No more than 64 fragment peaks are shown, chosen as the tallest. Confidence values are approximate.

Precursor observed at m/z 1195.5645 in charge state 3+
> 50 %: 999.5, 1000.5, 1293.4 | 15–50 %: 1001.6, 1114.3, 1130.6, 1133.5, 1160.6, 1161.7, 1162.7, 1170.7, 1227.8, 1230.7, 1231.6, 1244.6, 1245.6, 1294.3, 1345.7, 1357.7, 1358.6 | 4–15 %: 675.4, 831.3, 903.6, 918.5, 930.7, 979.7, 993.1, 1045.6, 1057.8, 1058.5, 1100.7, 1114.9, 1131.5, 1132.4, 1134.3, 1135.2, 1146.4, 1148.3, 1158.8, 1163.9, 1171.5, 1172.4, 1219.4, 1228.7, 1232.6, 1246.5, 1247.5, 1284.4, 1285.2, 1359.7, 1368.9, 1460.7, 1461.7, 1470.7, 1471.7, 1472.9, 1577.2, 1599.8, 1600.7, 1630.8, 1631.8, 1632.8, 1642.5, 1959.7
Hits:
#1 ADAQQNKFNKDQQSAFYEILNMPN(deam)LNEEQR: doubtful
#2 ADAQQNKFNKDQQSAFYEILN(deam)MPNLNEEQR: doubtful
#3 ADAQQNKFN(deam)KDQQSAFYEILNMPNLNEEQR: doubtful
#4 ADAQQNKFNKDQQSAFYEILNMPNLN(deam)EEQR: doubtful
The peaks do not settle the modification site.
Matched peaks for the first candidate: y5 675.4, y7 or b8 903.6, b17 2+ 993.1, b9-H2O 999.5, b18 2+ 1057.8, b19 2+ 1114.3, y28 3+ 1133.5, b20 2+ 1170.7, b21 2+ 1227.8, b22-H2O 2+ or y21 2+ 1284.4, b22 2+ 1293.4, b27 2+ 1577.2

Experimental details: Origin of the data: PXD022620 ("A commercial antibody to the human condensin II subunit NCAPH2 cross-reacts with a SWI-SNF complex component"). The sample is from Homo sapiens. Experimental condition: extract: on-bead tryptic digest of immunoprecipitate; method: Orbitrap Fusion Lumos, 50 cm C18 column. Cleaved with trypsin. Fragmentation method: CID. The fragment scans are low resolution (about ±0.5 m/z).